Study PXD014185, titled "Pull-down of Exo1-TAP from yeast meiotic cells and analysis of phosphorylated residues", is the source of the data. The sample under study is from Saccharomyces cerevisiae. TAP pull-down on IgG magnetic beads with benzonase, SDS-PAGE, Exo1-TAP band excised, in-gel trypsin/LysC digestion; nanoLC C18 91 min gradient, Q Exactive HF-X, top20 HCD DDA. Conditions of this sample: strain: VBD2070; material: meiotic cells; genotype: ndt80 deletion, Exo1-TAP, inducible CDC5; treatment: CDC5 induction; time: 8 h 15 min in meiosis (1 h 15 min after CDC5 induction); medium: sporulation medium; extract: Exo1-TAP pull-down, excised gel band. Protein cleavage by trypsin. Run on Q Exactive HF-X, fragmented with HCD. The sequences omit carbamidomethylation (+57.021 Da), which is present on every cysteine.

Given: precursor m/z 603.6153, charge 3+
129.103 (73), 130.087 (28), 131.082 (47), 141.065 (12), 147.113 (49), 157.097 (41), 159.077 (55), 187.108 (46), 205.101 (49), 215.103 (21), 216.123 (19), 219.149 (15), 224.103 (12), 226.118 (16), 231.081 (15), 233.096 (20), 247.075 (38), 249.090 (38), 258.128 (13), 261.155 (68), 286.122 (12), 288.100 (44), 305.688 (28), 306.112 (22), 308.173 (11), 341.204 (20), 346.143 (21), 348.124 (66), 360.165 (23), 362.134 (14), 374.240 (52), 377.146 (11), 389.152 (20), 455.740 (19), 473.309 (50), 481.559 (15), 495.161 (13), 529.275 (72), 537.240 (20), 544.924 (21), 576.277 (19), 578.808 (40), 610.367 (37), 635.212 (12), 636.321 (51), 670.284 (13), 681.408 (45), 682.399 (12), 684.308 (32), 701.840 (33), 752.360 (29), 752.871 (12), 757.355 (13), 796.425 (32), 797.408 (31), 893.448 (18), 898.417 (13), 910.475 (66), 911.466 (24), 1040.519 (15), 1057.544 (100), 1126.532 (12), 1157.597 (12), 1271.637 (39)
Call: GTM[Oxidation]TMDVFNDAHVLNK
ID confidence: almost certain, 99%
Modifications: oxidation on M3; Formula: C76H121N21O26S2; Theoretical neutral mass: 1807.8233 Da; Intensity explained: 79%; Observed mass: 1807.824 Da; Order taken from the database: G1-T2
Annotated peaks: y1-H2O (129.103), y1-NH3 (130.087), y2^2+ (131.082), b2-H2O (141.065), y1 (147.113), b2 (159.077), int(DV-CO) (187.108), int(TM-CO) (205.101), int(DV) (215.103), int(TM[Oxidation]-H2O) (231.081), int(TM) (233.096), int(MD) (247.075), int(TM[Oxidation]) (249.090), y2 (261.155), b3-H2O (288.100), y5^2+ (305.688), b3 (306.112), int(AHV) (308.173), y6^2+ (341.204), int(MDV) (346.143), int(TMD) (348.124), y3 (374.240), int(FND) (377.146), b4-H2O (389.152), y8^2+ (455.740), y4 (473.309), int(M[Oxidation]TMD) (495.161), y9^2+ (529.275), y10^2+ (578.808), y5 (610.367), b6-H2O (635.212), y11^2+ (636.321), y6 (681.408), y12^2+ (701.840), y13^2+ (752.360), y7 (796.425), y8-NH3 (893.448), y8 (910.475), y9-NH3 (1040.519), y9 (1057.544), y11 (1271.637)